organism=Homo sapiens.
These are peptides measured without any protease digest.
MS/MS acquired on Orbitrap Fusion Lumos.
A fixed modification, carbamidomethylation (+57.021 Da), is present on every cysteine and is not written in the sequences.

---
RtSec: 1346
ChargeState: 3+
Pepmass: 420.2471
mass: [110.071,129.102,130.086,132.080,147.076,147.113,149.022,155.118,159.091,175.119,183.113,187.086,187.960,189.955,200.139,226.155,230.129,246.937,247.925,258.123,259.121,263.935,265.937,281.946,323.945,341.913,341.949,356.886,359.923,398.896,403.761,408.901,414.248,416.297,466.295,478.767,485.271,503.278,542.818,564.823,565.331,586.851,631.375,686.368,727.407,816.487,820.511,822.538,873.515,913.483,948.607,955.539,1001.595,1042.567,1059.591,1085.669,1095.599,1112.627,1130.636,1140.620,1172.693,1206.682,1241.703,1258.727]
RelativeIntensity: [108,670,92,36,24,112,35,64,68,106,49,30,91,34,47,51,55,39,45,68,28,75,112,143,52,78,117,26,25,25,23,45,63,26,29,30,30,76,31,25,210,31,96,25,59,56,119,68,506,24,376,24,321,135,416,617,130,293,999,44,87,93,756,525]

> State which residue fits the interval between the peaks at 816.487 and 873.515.
Observed difference: 57.028. Matching residue: glycine (G). Residue mass: 57.021.

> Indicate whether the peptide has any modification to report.
None to report.

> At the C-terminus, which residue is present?
Lysine [K].

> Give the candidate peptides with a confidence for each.
KAWGGKKENLK
Est. probability: 99%

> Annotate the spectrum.
129.10 = y1-18 | 130.09 = y1-17 | 147.11 = y1 | 159.09 = immonium W | 183.11 = b2-17 | 200.14 = b2 | 414.25 = prec-18^3+ | 485.27 = y4-18 | 503.28 = y4 | 631.38 = y5 | 816.49 = y7 | 873.52 = y8 | 1042.57 = y9-17 | 1059.59 = y9 | 1095.60 = b10-17 | 1112.63 = b10 | 1130.64 = y10 | 1258.73 = prec

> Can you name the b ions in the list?
b2 and b10.

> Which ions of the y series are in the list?
y1, y4, y5, y7, y8, y9 and y10.

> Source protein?
Fructose-bisphosphate aldolase A (ALDOA, P04075), residues 312 to 322.